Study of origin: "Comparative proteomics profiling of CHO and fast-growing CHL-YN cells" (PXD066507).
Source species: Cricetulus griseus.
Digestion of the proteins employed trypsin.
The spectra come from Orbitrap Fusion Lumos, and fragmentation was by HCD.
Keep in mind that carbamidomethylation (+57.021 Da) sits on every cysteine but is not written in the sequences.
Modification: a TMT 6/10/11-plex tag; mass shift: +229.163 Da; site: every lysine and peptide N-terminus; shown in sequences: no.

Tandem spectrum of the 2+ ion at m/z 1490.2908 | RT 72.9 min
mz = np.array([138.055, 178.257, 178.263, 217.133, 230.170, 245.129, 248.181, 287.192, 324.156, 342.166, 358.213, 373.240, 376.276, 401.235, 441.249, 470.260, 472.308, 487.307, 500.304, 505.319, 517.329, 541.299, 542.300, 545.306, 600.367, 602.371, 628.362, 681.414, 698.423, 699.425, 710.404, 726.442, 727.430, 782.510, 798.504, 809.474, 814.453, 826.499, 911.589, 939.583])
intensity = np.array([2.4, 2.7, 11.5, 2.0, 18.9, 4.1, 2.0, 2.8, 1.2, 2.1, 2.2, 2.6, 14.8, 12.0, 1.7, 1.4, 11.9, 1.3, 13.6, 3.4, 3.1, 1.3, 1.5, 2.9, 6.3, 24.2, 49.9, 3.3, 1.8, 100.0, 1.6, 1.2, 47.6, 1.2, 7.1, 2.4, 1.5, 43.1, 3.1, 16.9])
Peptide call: GNVQVVIPFLTESYSSSQDPPEK
Confidence: very strong
Bond coverage: 12 of 22; Taxon: Cricetulus griseus; Stretches of unproven order: P8-Q18
Labelled peaks: {"int. PF-28": 217.13, "whole tag": 230.17, "int. PF": 245.13, "b1": 287.19, "int. PPE": 324.16, "int. IPF": 358.21, "a2": 373.24, "y1": 376.28, "b2": 401.24, "int. NVQV": 441.25, "a3": 472.31, "y2-18": 487.31, "b3": 500.30, "y2": 505.32, "a4": 600.37, "y3": 602.37, "b4": 628.36, "y4-18": 681.41, "y4": 699.43, "b5-17": 710.40, "b5": 727.43, "a6": 798.50, "b6-17": 809.47, "y5": 814.45, "b6": 826.50, "a7": 911.59, "b7": 939.58}